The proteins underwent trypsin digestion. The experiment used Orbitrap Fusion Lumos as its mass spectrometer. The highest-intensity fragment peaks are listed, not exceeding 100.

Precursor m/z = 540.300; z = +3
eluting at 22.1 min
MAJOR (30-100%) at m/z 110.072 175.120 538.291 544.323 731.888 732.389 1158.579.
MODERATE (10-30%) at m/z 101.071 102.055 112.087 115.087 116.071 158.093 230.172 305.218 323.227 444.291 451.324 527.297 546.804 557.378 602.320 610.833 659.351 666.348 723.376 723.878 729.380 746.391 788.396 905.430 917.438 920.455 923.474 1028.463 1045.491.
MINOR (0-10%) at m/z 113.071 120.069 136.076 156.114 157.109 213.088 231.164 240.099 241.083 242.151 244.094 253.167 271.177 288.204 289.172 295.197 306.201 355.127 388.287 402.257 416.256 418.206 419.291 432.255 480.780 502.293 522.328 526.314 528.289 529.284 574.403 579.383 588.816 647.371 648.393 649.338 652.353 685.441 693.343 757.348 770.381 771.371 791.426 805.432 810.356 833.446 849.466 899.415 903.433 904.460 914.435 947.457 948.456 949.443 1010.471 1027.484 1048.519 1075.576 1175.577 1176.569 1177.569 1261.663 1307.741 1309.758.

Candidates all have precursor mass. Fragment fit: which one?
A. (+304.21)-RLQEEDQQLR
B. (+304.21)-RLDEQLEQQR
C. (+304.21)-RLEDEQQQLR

Candidate A, (+304.21)-RLQEEDQQLR. Totals of matched b and y ions: 15 for A, 5 for B and 12 for C.

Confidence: high
Identified fragments: 175.120: y1; 288.204: y2; 544.323: y4; 659.351: y5; 788.396: y6; 917.438: y7; 1045.491: y8; 1158.579: y9; 231.164: b1^2; 574.403: b2; 480.780: b5^2; 1075.576: b6; 538.291: b6^2; 602.320: b7^2; 666.348: b8^2; 157.109: y1-18; 158.093: y1-17; 271.177: y2-17; 526.314: y4-18; 527.297: y4-17; 770.381: y6-18; 771.371: y6-17; 1027.484: y8-18; 1028.463: y8-17; 557.378: b2-17; 685.441: b3-17; 529.284: b6-18^2; 101.071: imm(Q); 102.055: imm(E); 112.087: imm(R-17); 305.218: whole tag